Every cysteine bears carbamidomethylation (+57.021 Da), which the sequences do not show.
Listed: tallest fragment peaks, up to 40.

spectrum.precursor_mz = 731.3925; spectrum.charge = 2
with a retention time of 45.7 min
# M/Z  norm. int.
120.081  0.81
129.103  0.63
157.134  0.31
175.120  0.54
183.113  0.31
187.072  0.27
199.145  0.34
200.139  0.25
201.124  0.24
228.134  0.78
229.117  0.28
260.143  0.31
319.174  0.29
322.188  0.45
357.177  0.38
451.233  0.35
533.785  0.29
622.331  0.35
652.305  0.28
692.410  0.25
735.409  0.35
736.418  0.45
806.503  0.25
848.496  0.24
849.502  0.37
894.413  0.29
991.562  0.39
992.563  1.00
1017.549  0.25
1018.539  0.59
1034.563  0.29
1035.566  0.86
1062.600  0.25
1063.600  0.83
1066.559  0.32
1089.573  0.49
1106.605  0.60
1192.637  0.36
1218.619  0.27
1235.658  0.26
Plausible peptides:
- AGVEAGEILK[+43.0058]EFR, high
Mods: carbamylation on K10; Molecular formula: C64H104N18O21; Monoisotopic mass: 1460.7623 Da; Bonds covered: 9 of 12; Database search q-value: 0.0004; Observed mass: 1460.770 Da; Order taken from the database: A1-V3, G6-E7
Identified fragments: imm(F) (120.081); b3 (228.134); y1 (175.120); y2 (322.188); b4 (357.177); y5 (735.409); y3 (451.233); y4 (622.331); y8 (1034.563); a3 (200.139); y6 (848.496)

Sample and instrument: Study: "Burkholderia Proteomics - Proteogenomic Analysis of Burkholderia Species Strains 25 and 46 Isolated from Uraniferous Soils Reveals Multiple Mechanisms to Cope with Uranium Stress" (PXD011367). Derived from Burkholderia sp. H5.7(2011). Experimental condition: strain: SRS-46; genome: SAMN08567954; material: cells; treatment: untreated (no uranium); dose: 0 µM uranium; time: 1 day; medium: 4 M medium with 0.04% yeast extract. Peptides were produced with trypsin as the protease. Data were collected on Q Exactive.